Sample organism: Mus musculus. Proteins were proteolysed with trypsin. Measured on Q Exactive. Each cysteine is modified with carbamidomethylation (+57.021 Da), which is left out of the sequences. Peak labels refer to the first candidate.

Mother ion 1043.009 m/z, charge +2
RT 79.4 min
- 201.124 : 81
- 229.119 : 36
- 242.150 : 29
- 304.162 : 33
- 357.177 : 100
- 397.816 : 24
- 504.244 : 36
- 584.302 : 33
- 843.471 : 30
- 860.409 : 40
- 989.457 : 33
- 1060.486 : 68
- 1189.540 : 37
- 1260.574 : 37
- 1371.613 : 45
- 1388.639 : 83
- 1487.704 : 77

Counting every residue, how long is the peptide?
The peptide has 19 residues.

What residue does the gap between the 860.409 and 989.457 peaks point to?
Between the peaks lies a gap of 129.048, matching glutamate (E), for which the residue mass is 129.043.

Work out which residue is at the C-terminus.
Residue: arginine (R).

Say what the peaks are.
m/z 201.124: a2
m/z 229.119: b2
m/z 242.150: LQ internal
m/z 304.162: y2
m/z 357.177: b3
m/z 504.244: y4
m/z 860.409: y8
m/z 989.457: y9
m/z 1060.486: y10
m/z 1189.540: y11
m/z 1260.574: y12
m/z 1371.613: y13-NH3
m/z 1388.639: y13
m/z 1487.704: y14

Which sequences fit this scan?
DLQLQVQAEAEGLADAEER
Match confidence: 99%
Close rivals: none close